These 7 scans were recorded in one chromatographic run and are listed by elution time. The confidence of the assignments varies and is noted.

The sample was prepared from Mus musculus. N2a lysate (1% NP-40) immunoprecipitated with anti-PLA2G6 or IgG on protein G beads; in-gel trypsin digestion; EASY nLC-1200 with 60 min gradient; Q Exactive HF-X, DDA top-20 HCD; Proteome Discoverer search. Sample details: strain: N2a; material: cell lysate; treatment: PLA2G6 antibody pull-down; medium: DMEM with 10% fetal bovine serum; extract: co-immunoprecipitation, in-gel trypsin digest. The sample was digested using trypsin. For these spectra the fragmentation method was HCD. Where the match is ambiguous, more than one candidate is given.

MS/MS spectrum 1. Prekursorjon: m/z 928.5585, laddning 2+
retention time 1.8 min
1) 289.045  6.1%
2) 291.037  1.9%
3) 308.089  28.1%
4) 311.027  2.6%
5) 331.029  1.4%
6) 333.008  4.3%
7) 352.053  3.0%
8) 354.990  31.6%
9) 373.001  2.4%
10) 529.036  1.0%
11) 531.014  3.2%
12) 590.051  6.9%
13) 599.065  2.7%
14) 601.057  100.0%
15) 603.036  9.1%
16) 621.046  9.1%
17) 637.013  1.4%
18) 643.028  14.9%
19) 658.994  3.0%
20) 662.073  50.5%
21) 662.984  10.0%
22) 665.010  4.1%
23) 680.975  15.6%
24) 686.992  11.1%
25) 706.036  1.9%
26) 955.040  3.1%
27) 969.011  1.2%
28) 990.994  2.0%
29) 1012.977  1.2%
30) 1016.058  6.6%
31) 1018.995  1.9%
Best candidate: unknown

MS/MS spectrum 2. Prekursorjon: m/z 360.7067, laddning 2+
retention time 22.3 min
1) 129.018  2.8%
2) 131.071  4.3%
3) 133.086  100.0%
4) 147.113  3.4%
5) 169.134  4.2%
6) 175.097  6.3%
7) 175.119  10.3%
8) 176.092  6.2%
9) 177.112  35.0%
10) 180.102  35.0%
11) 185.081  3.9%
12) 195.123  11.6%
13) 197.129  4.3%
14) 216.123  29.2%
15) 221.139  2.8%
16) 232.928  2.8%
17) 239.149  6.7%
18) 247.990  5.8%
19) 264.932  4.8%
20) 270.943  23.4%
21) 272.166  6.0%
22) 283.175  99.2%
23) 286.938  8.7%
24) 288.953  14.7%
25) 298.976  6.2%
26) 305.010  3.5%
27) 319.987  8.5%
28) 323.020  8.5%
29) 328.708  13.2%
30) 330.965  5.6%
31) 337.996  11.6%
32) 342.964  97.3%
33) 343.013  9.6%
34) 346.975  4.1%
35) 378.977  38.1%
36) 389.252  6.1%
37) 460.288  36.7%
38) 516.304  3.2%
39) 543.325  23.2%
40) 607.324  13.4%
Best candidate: LM[Oxidation]GAGKK
Assignment confidence: low, 55%
Other possibilities: something unlisted, low, 45%
Labelled peaks:
ion	m/z
y5+	460.29
y6-CH4SO+	543.33
y6+	607.32
precursor-CH4SO++	328.71
b2-CH4SO+	197.13
y1+	147.11

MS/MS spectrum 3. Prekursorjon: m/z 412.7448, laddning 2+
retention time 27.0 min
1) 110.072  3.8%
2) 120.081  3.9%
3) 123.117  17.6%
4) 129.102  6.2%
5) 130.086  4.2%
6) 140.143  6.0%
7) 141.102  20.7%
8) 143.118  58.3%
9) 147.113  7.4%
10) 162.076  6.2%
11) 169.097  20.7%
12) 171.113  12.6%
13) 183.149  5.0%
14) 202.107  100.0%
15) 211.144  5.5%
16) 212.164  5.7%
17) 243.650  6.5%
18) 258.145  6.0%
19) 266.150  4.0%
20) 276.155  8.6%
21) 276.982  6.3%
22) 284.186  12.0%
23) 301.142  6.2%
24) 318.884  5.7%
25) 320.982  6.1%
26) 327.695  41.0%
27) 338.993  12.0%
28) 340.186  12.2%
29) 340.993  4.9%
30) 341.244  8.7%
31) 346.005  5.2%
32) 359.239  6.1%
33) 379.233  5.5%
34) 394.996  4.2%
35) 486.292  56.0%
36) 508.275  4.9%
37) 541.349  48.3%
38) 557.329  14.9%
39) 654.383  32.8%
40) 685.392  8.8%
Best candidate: GLPAPIEK
Assignment confidence: high, 85%
Other possibilities: something unlisted, very low, 15%
Elemental formula: C38H65N9O11
Calculated monoisotopic mass: 823.4804 Da
Precursor mass error: -6.4 ppm
Explained intensity: 55%
Labelled peaks:
ion	m/z
a2+	143.12
y4+	486.29
y6++	327.70
y6+	654.38
internal-PA	169.10
internal-PA-CO	141.10
y5+	557.33
b2+	171.11
internal-PIE	340.19
y2+	276.16
y1+	147.11
y4++	243.65
y1-H2O+	129.10
y2-H2O+	258.15
internal-LPAP	379.23
internal-LP	211.14
internal-LP-CO	183.15
internal-PAPIE	508.28
y1-NH3+	130.09
internal-PAP	266.15

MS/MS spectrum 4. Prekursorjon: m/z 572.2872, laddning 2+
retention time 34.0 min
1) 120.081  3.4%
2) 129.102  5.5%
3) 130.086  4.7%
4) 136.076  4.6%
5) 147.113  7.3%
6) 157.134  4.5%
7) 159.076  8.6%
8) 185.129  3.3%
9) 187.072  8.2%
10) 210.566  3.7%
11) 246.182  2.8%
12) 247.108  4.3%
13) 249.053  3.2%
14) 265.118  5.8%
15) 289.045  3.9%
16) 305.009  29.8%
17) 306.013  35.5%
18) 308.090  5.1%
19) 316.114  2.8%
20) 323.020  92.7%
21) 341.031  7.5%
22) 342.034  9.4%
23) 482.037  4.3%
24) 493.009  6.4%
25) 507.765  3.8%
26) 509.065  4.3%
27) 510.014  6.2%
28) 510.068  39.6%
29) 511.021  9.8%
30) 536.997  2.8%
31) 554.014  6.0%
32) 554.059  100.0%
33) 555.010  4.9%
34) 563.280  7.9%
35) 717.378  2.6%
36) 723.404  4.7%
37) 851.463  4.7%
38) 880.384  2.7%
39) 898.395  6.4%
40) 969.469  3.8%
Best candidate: unidentified

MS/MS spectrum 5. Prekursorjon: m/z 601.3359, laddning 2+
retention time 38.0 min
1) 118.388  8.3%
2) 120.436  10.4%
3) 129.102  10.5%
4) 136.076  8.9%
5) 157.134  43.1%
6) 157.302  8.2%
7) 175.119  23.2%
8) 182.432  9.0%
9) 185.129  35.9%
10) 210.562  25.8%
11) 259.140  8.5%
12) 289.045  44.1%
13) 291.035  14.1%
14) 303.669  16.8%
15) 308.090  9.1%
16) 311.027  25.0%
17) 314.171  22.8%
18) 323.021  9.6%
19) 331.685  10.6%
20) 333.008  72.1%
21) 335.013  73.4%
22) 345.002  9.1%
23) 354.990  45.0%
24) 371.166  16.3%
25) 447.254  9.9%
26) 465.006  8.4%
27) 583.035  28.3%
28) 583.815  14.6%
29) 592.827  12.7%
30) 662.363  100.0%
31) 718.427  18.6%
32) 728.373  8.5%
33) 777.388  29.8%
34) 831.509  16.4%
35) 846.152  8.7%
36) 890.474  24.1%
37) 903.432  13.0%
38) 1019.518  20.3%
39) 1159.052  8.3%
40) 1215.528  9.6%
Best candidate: no confident match
A peptide near this m/z would explain some peaks: ALELDPNLYR [z=2] - y1+ 175.12, b2+ 185.13, b3+ 314.17, y5+ 662.36, y6+ 777.39, y7+ 890.47, y8+ 1019.52

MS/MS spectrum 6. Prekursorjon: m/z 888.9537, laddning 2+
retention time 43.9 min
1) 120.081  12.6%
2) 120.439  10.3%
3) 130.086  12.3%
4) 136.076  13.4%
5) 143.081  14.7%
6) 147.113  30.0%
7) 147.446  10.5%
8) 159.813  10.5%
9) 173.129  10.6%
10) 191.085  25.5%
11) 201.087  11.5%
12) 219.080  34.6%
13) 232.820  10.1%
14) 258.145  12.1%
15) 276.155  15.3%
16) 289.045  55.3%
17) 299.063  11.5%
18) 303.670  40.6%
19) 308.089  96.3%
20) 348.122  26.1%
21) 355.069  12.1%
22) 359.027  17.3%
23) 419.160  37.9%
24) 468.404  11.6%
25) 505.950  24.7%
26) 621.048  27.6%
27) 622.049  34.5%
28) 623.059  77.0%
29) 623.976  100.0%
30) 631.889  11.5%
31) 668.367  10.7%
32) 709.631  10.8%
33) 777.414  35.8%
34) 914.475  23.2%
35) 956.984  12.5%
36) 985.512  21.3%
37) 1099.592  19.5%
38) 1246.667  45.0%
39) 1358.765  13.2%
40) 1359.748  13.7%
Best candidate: SMEAIFLAHGPSFIEK
Assignment confidence: very high, 99%
Elemental formula: C82H125N19O23S
Calculated monoisotopic mass: 1775.8916 Da
Precursor mass error: +0.7 ppm
Explained intensity: 28%
Labelled peaks:
ion	m/z
b4+	419.16
y7+	777.41
b2+	219.08
y1+	147.11
b3+	348.12
a2+	191.09
y8+	914.48
y9+	985.51
y2+	276.16
imm(F)	120.08
y1-NH3+	130.09
y2-H2O+	258.15

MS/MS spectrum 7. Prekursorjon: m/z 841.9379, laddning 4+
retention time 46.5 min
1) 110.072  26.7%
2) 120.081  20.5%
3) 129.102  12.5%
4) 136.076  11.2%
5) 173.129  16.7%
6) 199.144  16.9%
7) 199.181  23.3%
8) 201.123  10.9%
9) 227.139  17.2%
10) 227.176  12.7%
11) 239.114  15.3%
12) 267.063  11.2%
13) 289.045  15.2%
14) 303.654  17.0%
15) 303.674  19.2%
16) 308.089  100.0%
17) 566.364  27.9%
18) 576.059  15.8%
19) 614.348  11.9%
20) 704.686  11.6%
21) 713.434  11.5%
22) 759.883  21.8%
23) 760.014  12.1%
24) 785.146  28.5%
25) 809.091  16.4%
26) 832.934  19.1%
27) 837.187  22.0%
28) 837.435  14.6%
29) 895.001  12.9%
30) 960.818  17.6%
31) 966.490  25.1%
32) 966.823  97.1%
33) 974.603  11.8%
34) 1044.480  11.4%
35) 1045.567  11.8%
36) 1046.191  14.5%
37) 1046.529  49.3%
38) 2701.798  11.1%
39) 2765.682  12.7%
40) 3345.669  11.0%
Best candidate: no peptide assigned